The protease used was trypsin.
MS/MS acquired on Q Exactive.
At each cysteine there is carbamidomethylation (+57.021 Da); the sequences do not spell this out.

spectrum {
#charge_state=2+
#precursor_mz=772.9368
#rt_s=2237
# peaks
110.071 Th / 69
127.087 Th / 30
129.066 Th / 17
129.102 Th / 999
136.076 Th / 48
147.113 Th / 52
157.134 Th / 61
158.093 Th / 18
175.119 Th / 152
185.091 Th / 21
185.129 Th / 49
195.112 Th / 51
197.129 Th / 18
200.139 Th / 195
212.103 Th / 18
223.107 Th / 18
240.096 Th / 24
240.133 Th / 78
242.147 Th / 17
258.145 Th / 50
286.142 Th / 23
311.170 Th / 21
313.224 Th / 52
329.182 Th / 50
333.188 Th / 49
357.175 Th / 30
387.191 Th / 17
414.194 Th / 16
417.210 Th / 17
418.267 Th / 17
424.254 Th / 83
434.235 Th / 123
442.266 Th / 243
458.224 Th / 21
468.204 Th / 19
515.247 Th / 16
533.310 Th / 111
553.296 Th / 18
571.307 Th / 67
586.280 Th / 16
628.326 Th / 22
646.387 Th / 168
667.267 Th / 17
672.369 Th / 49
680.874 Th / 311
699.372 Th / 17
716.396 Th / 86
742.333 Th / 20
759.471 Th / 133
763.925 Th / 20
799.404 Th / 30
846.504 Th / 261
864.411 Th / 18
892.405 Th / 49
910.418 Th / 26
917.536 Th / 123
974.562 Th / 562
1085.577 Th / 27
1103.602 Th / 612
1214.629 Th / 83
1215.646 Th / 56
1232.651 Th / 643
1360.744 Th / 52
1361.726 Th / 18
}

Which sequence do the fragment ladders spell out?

The precursor is at m/z 772.9368, its charge is 2+, and its neutral mass is 1543.859 Da.

Series: y; read from: C-terminus; start: water plus a proton (19.018):
y1 175.119: +156.101 = R
y3 333.188: +158.069 = tentatively A + S, or G + T, order unknown
y4 434.235: +101.047 = T
y6 646.387: +212.152 = tentatively L/I + V, order unknown
y7 759.471: +113.084 = L/I
y8 846.504: +87.033 = S
y9 917.536: +71.032 = A
y10 974.562: +57.026 = G
y11 1103.602: +129.040 = E
y12 1232.651: +129.049 = E
y13 1360.744: +128.093 = K
Subtract the last y ion from the whole peptide (MH+): 184.12 = tentatively A + L/I, order unknown

With a proton (1.007) as the starting point, the b ladder from the N-terminus reads:
b2 185.129: +184.122 = tentatively A + L/I, order unknown
b3 313.224: +128.095 = K
b4 442.266: +129.042 = E
b5 571.307: +129.041 = E
b6 628.326: +57.019 = G
b7 699.372: +71.046 = A

Sequence with mass gaps: [184.122 Da]KEEGASL[212.152 Da]T[158.069 Da]R. L stands for leucine or isoleucine, which have the same mass.

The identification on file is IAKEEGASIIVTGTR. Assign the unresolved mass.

184.122 = IA (calculated 184.121)
212.152 = IV (calculated 212.152)
158.069 = GT (calculated 158.069)
Peptide mass: 1543.857 Da (calculated).

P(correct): 99%
Peaks accounted for:
- 175.119: y1
- 333.188: y3
- 434.235: y4
- 646.387: y6
- 759.471: y7
- 846.504: y8
- 917.536: y9
- 974.562: y10
- 1103.602: y11
- 1232.651: y12
- 1360.744: y13
- 680.874: y13++
- 716.396: y14++
- 185.129: b2
- 313.224: b3
- 442.266: b4
- 571.307: b5
- 628.326: b6
- 699.372: b7
- 158.093: y1-NH3
- 417.210: y4-NH3
- 1214.629: y12-H2O
- 424.254: b4-H2O
- 553.296: b5-H2O
- 157.134: a2
- 763.925: parent-H2O++
- 129.066: int. GA
- 200.139: int. AK
- 240.133: int. KE-H2O
- 258.145: int. KE
- 311.170: int. AKE-H2O
- 329.182: int. AKE
- 458.224: int. AKEE